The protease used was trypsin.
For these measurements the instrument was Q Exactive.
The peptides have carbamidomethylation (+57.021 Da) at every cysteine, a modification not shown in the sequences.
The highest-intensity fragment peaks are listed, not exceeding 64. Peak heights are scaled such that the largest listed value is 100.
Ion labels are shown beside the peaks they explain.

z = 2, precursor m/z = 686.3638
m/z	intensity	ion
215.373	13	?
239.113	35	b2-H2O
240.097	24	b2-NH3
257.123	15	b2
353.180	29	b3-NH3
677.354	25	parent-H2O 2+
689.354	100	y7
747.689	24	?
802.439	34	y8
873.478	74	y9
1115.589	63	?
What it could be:
1) QQLEALGGSAELR (prob. 0.90)
PTMs: none
Elemental formula: C57H98N18O21
Monoisotopic mass: 1370.7154 Da
Precursor error: -1.7 ppm
Share of listed intensity explained: 77%
Cleavages seen: 4 of 12
Order not fixed by the main ion series: L3-E4, G7-R13